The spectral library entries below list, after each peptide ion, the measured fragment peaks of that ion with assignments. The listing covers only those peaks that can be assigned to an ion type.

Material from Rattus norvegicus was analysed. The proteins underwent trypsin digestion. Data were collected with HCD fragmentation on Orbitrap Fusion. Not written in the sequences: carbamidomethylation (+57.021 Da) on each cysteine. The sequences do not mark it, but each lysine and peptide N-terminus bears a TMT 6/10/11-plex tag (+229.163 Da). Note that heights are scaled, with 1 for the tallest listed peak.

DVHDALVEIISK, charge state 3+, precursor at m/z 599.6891
    348.680 1.00 [b4++]
    384.198 0.95 [b5++]
    463.308 0.36 [y2+]
    440.740 0.27 [b6++]
    576.393 0.24 [y3+]
    291.166 0.17 [b3++]
    376.276 0.16 [y1+]
    230.170 0.14 [intact tag]
    444.266 0.12 [b2+]
    696.352 0.11 [b4+]
    767.389 0.10 [b5+]
    818.519 0.10 [y5+]
    345.198 0.09 [b1+]
    689.477 0.09 [y4+]
    880.473 0.05 [b6+]
    490.275 0.04 [b7++]
    554.796 0.04 [b8++]
    581.325 0.04 [b3+]
    917.587 0.03 [y6+]
    215.139 0.03 [EI-CO internal]
    229.118 0.03 [VE internal]
    416.271 0.03 [a2+]
    800.509 0.02 [y5-H2O+]
    852.478 0.02 [a6+]
    1108.584 0.02 [b8+]
    201.123 0.02 [IS internal]
    979.541 0.02 [b7+]
    352.162 0.01 [VHD internal]
    342.202 0.01 [LVE internal]
    445.298 0.01 [y2-H2O+]
    253.093 0.01 [HD internal]
    243.134 0.01 [EI internal]
Confidence: confident

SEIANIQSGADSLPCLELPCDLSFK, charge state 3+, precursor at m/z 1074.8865
    744.409 1.00 [b5+]
    258.091 0.59 [PC internal]
    1095.571 0.44 [y7+]
    630.367 0.43 [b4+]
    446.245 0.41 [b2+]
    559.329 0.39 [b3+]
    857.493 0.37 [b6+]
    230.170 0.31 [intact tag]
    371.175 0.27 [LPC internal]
    610.377 0.27 [y3+]
    376.276 0.27 [y1+]
    230.096 0.25 [PC-CO internal]
    373.118 0.22 [PCD internal]
    500.217 0.22 [PCLE internal]
    985.552 0.22 [b7+]
    723.461 0.22 [y4+]
    523.345 0.22 [y2+]
    716.414 0.12 [a5+]
    829.499 0.10 [a6+]
    531.334 0.09 [a3+]
    838.488 0.08 [y5+]
    418.250 0.08 [a2+]
    246.127 0.08 [CL-CO internal]
    1315.668 0.07 [b11+]
    317.202 0.07 [b1+]
    403.165 0.07 [CLE internal]
    274.122 0.06 [CL internal]
    331.125 0.06 [SGAD internal]
    1208.653 0.05 [y8+]
    216.098 0.05 [QS internal]
    998.517 0.05 [y6+]
    1385.691 0.05 [b12-H2O+ isotope]
    1402.701 0.05 [b12+]
    1072.584 0.05 [b8+]
    486.202 0.05 [LPCD internal]
    276.065 0.05 [CD internal]
    203.066 0.04 [DS internal]
    1129.605 0.04 [b9+]
    1384.689 0.04 [b12-H2O+]
    602.372 0.04 [a4+]
    957.557 0.03 [a7+]
    198.087 0.03 [QS-H2O internal]
    243.134 0.03 [EI internal]
    613.301 0.03 [PCLEL internal]
    133.043 0.03 [immonium C(cam)]
    389.149 0.03 [CDL internal]
    458.206 0.03 [SLPC internal]
    186.087 0.03 [AN internal]
Confidence: confident